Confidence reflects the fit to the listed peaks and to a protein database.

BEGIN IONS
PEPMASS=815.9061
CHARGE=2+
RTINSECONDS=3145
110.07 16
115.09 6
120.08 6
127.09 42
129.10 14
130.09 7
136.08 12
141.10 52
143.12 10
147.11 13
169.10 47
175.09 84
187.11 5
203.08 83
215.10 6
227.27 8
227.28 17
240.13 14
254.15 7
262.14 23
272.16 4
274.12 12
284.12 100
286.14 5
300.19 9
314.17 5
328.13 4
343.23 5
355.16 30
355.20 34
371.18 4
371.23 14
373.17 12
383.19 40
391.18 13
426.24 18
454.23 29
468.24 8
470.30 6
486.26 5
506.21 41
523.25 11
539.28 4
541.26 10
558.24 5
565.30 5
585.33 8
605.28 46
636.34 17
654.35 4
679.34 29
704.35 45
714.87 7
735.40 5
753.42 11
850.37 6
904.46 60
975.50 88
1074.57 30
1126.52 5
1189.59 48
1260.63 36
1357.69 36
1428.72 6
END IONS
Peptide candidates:
- AMAPADVASIVVDEDK [very strong]
Formula: C69H115N17O26S; Monoisotopic mass: 1629.7920 Da; Intensity explained: 80%; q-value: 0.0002; Measured neutral mass: 1629.798 Da; Specificity: one end was not made by the enzyme; Order not shown by the fragments: A1-M2, S9-I10
Peak identities: 129.10 [y1-H2O]; 130.09 [y1-NH3]; 141.10 [internal AP-CO]; 147.11 [y1]; 169.10 [internal AP]; 175.09 [a2]; 187.11 [internal DV-CO]; 203.08 [b2]; 215.10 [internal DV]; 240.13 [internal APA]; 254.15 [internal ASI-H2O]; 262.14 [y2]; 272.16 [internal ASI]; 274.12 [b3]; 284.12 [internal PAD]; 286.14 [internal ADV]; 300.19 [internal SIV]; 314.17 [internal VVD]; 355.16 [internal APAD]; 371.18 [b4]; 371.23 [internal VASI]; 373.17 [y3-H2O]; 383.19 [internal PADV]; 391.18 [y3]; 454.23 [internal PADVA]; 506.21 [y4]; 541.26 [internal PADVAS]; 605.28 [y5]; 679.34 [y13++]; 704.35 [y6]; 714.87 [y14++]; 904.46 [y8]; 975.50 [y9]; 1074.57 [y10]; 1189.59 [y11]; 1260.63 [y12]; 1357.69 [y13]; 1428.72 [y14]

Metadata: Cleaved with trypsin. Dissociation method: HCD.